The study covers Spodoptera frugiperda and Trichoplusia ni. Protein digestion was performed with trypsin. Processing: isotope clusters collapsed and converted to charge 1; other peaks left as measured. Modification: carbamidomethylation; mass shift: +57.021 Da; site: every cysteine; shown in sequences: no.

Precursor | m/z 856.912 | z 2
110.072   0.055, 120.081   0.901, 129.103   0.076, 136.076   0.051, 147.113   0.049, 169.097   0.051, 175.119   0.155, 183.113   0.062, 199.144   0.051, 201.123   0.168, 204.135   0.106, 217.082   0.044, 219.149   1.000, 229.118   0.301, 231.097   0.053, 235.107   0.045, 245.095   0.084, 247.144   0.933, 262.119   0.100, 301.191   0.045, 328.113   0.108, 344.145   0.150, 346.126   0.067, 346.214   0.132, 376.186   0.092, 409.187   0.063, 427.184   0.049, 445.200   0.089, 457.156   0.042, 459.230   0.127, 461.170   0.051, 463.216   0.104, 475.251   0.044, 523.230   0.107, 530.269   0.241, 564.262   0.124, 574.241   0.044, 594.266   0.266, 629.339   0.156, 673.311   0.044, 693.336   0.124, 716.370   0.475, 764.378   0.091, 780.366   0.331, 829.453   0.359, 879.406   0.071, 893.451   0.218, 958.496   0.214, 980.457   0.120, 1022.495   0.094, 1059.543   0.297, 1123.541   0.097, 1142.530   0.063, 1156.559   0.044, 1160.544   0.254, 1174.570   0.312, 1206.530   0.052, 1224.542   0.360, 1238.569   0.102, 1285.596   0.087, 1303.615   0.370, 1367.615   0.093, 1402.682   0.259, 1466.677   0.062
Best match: FVVEDTELSVANSM(+15.99)R
Estimated probability: 0.99
Modified residues: oxidation on M14 | Share of listed intensity explained: 78% | Precursor neutral mass: 1711.809 Da | Residues whose order the peaks leave open: F1-V2, S13-M14
Identified fragments:
110.072   0.055 ?, 120.081   0.901 imm F, 129.103   0.076 ?, 136.076   0.051 ?, 147.113   0.049 ?, 169.097   0.051 ?, 175.119   0.155 y1+, 183.113   0.062 internal-LS-H2O, 199.144   0.051 internal-VV, 201.123   0.168 internal-LS, 204.135   0.106 ?, 217.082   0.044 internal-DT, 219.149   1.000 a2+, 229.118   0.301 internal-VE, 231.097   0.053 internal-TE, 235.107   0.045 ?, 245.095   0.084 ?, 247.144   0.933 b2+, 262.119   0.100 ?, 301.191   0.045 ?, 328.113   0.108 internal-EDT-H2O, 344.145   0.150 internal-VED, 346.126   0.067 internal-EDT, 346.214   0.132 b3+, 376.186   0.092 ?, 409.187   0.063 y3+, 427.184   0.049 ?, 445.200   0.089 ?, 457.156   0.042 ?, 459.230   0.127 y4-CH4SO+, 461.170   0.051 ?, 463.216   0.104 ?, 475.251   0.044 b4+, 523.230   0.107 y4+, 530.269   0.241 y5-CH4SO+, 564.262   0.124 ?, 574.241   0.044 ?, 594.266   0.266 y5+, 629.339   0.156 y6-CH4SO+, 673.311   0.044 ?, 693.336   0.124 y6+, 716.370   0.475 y7-CH4SO+, 764.378   0.091 ?, 780.366   0.331 y7+, 829.453   0.359 y8-CH4SO+, 879.406   0.071 ?, 893.451   0.218 y8+, 958.496   0.214 y9-CH4SO+, 980.457   0.120 ?, 1022.495   0.094 y9+, 1059.543   0.297 y10-CH4SO+, 1123.541   0.097 y10+, 1142.530   0.063 ?, 1156.559   0.044 ?, 1160.544   0.254 ?, 1174.570   0.312 y11-CH4SO+, 1206.530   0.052 ?, 1224.542   0.360 ?, 1238.569   0.102 y11+, 1285.596   0.087 ?, 1303.615   0.370 y12-CH4SO+, 1367.615   0.093 y12+, 1402.682   0.259 y13-CH4SO+, 1466.677   0.062 y13+